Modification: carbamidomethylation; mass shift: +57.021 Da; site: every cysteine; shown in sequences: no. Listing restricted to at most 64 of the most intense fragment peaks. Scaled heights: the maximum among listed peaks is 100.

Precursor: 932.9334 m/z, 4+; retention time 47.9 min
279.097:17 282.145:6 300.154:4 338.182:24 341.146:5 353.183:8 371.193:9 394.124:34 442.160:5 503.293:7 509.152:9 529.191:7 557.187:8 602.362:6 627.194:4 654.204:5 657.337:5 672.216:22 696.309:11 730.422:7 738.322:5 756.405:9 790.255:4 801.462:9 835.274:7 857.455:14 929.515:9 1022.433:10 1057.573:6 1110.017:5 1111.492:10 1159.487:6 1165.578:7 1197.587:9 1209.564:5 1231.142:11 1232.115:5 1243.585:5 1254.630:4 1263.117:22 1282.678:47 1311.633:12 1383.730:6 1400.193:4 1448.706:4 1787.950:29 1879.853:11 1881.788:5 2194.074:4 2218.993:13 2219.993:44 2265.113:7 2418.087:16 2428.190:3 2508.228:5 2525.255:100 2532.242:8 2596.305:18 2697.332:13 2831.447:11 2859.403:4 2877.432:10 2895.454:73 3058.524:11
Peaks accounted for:
| m/z | ion |
|---|---|
| 338.18 | y2 |
| 696.31 | y5 |
| 1022.43 | y9 |
| 1159.49 | y10 |
| 2218.99 | y20 |
| 657.34 | b6 |
| 756.41 | b7 |
| 857.46 | b8 |
| 1197.59 | b11 |
| 1311.63 | b12 |
| 2219.99 | y20+i |
Call: AAITYHVTPNENPTPENPHGVDTLHGGPDGWDYR with an M+1 precursor
ID confidence: 65%
Other possibilities: AAITYHVTPNENPTPEN(deam)PHGVDTLHGGPDGWDYR (15%)
Measured neutral mass: 3727.704 Da (M+1 peak)

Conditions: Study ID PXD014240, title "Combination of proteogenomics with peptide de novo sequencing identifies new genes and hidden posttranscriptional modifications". The sample was sourced from Sordaria macrospora. The sample: strain: R19027 (wild type); genotype: wild type; genome: PRJNA391581; material: mycelium; time: 7 days; medium: BMM liquid medium; method: trypsin digestion, pH 8. The digesting enzyme was trypsin.